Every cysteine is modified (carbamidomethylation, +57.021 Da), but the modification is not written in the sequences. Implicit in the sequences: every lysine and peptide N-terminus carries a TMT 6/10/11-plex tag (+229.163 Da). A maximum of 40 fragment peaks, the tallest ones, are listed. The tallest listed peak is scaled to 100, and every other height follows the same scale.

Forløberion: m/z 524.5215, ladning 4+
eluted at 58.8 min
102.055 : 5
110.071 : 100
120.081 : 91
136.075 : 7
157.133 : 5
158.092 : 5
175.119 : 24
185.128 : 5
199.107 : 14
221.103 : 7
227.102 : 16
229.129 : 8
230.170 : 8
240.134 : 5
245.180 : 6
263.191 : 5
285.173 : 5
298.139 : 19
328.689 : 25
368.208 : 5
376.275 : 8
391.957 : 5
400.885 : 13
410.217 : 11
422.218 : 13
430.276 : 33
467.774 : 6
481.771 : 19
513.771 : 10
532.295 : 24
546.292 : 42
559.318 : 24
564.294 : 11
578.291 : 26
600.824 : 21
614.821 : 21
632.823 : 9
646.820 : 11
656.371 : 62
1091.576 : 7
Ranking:
1. M[Oxidation]RHEVQEHFPEALAR: 99%
Monoisotopic mass: 2094.0632 Da; Bonds covered: 7 of 14; Order not fixed by the main ion series: M1-Q6, A12-A14
Labelled peaks:
102.055 : 5 (imm E)
110.071 : 100 (imm H)
120.081 : 91 (imm F)
136.075 : 7 (?)
157.133 : 5 (internal AL-CO)
158.092 : 5 (y1-NH3)
175.119 : 24 (y1)
185.128 : 5 (internal AL)
199.107 : 14 (internal PE-CO)
221.103 : 7 (?)
227.102 : 16 (internal PE)
229.129 : 8 (y2-NH3)
230.170 : 8 (tag ion)
240.134 : 5 (?)
245.180 : 6 (?)
263.191 : 5 (?)
285.173 : 5 (?)
298.139 : 19 (internal PEA)
328.689 : 25 (y6 2+)
368.208 : 5 (?)
376.275 : 8 (?)
391.957 : 5 (?)
400.885 : 13 (?)
410.217 : 11 (?)
422.218 : 13 (?)
430.276 : 33 (y4)
467.774 : 6 (?)
481.771 : 19 (?)
513.771 : 10 (b6 2+)
532.295 : 24 (?)
546.292 : 42 (?)
559.318 : 24 (y5)
564.294 : 11 (?)
578.291 : 26 (b7 2+)
600.824 : 21 (?)
614.821 : 21 (?)
632.823 : 9 (?)
646.820 : 11 (b8 2+)
656.371 : 62 (y6)
1091.576 : 7 (b7-CH4SO)

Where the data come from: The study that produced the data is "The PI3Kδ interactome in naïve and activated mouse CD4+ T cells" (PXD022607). Origin (species): Mus musculus. Digest: trypsin. Instrument: Q Exactive Plus (fragmentation by HCD).